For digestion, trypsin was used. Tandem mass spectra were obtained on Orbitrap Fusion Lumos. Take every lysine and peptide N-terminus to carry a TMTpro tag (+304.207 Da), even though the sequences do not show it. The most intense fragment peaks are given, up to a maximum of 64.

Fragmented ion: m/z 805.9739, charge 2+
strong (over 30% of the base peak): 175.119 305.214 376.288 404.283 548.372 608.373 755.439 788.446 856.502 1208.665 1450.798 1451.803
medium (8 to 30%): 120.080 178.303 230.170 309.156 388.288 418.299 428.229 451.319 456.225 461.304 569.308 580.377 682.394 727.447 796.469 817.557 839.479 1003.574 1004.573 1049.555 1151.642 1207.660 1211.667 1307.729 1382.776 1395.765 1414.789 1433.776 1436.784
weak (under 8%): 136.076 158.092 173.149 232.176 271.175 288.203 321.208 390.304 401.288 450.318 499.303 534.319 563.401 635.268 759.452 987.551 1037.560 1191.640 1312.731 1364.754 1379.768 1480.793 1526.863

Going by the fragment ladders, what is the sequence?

Precursor at m/z 805.9739 and 2+, hence neutral mass 1609.933 Da.

Reading the y ions from the C-terminus, with water plus a proton (19.018) as the start:
y1 175.119: +156.101 = R
y2 288.203: +113.084 = L/I
y3 401.288: +113.085 = L/I
y ion 759.452: +358.164 = a gap that this step does not resolve
y ion 856.502: +97.050 = P
y ion 1003.574: +147.072 = F
y ion 1207.660: +204.086 = maybe F + G; order not shown
Step from the last y ion to MH+: 403.28 = V with the terminal +304.21

In the b series, reading runs from the N-terminus and begins at a proton (1.007):
b1 404.283: +403.276 = V with the terminal +304.21
b2 461.304: +57.021 = G
b3 608.373: +147.069 = F
b4 755.439: +147.066 = F

Partial sequence: VGFFP(358.164 Da)LLR. L = Leu or Ile.

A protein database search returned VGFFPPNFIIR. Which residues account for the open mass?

358.164 Da is PNF, whose residues add up to 358.164.
Peptide mass: 1609.931 Da (calculated).

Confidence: 99%
Fragment matches: y1+ at 175.119; y2+ at 288.203; y3+ at 401.288; y6+ at 759.452; y7+ at 856.502; y8+ at 1003.574; y10+ at 1207.660; b1+ at 404.283; b2+ at 461.304; b3+ at 608.373; b4+ at 755.439; y1-NH3+ at 158.092; y2-NH3+ at 271.175; y7-NH3+ at 839.479; a1+ at 376.288; a3+ at 580.377; a4+ at 727.447; internal PPN at 309.156; internal FPPN at 456.225; internal PPNFI at 569.308; internal PPNFII at 682.394; imm(F) at 120.080; tag ion at 305.214